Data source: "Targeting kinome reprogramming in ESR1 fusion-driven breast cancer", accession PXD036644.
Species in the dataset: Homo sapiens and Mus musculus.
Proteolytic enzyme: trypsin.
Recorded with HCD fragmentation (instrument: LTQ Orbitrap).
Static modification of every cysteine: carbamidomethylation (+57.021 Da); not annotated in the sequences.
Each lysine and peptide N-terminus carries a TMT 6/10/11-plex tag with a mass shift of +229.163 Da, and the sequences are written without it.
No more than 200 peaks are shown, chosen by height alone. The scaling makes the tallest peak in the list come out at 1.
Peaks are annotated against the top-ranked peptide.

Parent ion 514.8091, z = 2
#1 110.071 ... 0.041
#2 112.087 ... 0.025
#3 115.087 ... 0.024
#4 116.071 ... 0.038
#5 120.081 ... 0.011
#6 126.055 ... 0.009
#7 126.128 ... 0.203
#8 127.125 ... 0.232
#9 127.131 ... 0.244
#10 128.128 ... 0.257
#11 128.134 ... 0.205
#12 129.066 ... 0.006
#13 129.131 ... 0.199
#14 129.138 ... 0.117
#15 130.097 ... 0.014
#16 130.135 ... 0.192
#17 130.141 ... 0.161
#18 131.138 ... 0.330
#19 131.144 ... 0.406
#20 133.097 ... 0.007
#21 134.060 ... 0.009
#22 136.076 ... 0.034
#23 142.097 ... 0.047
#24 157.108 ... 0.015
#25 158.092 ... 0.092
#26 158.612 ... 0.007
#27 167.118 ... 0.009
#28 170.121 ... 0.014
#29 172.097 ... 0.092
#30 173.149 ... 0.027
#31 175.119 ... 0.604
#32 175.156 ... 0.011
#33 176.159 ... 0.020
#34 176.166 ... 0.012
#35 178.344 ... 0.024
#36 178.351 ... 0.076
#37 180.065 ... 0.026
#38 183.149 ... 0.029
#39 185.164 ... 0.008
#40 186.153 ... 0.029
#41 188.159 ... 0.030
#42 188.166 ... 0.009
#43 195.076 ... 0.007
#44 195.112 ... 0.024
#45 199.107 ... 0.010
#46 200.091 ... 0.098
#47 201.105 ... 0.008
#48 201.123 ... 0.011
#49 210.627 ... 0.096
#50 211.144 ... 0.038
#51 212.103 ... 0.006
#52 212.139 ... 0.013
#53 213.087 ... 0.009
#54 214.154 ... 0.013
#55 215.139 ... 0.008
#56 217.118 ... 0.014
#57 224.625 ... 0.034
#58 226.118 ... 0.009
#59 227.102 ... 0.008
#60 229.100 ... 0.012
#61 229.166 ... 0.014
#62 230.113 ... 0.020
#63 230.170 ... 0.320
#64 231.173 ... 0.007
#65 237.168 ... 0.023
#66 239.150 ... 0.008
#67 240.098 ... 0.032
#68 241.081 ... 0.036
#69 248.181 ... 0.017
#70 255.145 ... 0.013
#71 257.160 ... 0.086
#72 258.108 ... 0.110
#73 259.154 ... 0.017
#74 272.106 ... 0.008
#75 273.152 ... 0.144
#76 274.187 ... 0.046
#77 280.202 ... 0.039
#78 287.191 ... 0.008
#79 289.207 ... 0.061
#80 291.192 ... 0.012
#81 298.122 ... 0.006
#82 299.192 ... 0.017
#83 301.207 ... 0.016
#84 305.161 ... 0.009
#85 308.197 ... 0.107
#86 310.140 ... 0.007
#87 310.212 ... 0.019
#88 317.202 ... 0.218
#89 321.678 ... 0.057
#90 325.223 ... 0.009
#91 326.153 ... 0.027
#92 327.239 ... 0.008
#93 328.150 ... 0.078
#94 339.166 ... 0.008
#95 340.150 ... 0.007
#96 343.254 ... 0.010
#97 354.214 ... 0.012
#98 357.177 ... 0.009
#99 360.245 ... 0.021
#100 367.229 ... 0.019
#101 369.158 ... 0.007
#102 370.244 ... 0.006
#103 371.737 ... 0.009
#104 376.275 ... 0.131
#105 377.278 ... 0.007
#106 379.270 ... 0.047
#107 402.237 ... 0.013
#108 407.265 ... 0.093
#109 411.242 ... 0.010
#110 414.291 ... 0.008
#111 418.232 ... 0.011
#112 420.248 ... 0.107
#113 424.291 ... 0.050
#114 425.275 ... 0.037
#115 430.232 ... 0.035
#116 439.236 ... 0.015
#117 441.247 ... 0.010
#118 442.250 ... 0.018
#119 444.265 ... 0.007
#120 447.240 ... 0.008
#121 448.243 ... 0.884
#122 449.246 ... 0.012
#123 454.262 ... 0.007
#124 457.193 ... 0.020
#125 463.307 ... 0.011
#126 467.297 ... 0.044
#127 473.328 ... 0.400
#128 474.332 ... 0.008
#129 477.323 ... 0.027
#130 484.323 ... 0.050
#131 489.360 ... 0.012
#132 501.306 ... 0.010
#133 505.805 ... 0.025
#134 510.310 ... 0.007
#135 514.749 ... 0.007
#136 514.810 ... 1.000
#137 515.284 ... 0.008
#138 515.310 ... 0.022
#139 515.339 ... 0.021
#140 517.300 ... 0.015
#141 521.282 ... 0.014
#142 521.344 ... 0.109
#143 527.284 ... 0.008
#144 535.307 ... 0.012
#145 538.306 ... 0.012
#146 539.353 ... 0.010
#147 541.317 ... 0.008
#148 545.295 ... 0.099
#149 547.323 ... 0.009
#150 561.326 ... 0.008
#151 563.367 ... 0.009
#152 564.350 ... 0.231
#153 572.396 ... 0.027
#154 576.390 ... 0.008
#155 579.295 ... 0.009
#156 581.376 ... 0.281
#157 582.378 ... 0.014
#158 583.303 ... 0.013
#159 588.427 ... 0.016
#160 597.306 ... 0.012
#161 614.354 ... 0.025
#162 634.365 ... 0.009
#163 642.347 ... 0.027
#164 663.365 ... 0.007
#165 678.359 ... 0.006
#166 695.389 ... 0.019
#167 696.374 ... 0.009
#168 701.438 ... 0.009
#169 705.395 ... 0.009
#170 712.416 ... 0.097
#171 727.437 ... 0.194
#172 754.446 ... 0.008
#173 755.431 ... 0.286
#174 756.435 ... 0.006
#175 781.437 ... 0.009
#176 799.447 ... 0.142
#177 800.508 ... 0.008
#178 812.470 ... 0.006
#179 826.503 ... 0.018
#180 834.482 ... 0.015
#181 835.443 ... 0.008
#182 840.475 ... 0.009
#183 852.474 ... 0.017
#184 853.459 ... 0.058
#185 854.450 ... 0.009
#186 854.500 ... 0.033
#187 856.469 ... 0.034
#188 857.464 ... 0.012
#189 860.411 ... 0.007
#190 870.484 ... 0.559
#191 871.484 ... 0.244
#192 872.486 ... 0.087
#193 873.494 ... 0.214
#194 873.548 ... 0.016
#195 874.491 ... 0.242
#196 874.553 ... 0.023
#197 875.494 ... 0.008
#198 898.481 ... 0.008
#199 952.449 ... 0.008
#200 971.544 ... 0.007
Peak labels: 175.12 is y1 +R | 274.19 is y2 +V | 484.32 is y4 +PI | 581.38 is y5 +P | 291.19 is y5^2+ | 712.42 is y6 +M | 317.20 is b1 +S | 448.24 is b2 +M | 545.30 is b3 +P | 642.35 is b4 +P | 755.43 is b5 +I | 854.50 is b6 +V | 157.11 is y1-H2O | 158.09 is y1-NH3 | 257.16 is y2-NH3 | 370.24 is y3-NH3 | 467.30 is y4-NH3 | 564.35 is y5-NH3 | 695.39 is y6-NH3 | 430.23 is b2-H2O | 527.28 is b3-H2O | 289.21 is a1 | 420.25 is a2 | 517.30 is a3 | 614.35 is a4 | 727.44 is a5 | 826.50 is a6 | 505.81 is precursor-H2O^2+ | 514.81 is precursor^2+ | 167.12 is internal PP-CO | 183.15 is internal PI-CO | 195.11 is internal PP | 201.11 is internal MP-CO | 211.14 is internal PI | 229.10 is internal MP | 308.20 is internal PPI | 310.21 is internal PIV | 326.15 is internal MPP | 407.27 is internal PPIV | 439.24 is internal MPPI | 112.09 is imm. R-NH3 | 230.17 is cleaved tag | 126.13 is tag reporter | 127.13 is tag reporter | 127.13 is tag reporter | 128.13 is tag reporter | 128.13 is tag reporter | 129.13 is tag reporter | 129.14 is tag reporter | 130.14 is tag reporter | 130.14 is tag reporter | 131.14 is tag reporter | 131.14 is tag reporter | 231.17 is cleaved tag iso1 | 449.25 is b2 iso1 | 515.31 is precursor^2+ iso1 | 582.38 is y5 iso1 | 756.44 is b5 iso1
Leading candidate: SMPPIVR, probability 99%
Monoisotopic mass: 1027.6051 Da | Intensity explained: 63% | Precursor neutral mass: 1027.604 Da | Termini: one end was not made by the enzyme | Residues whose order the peaks leave open: none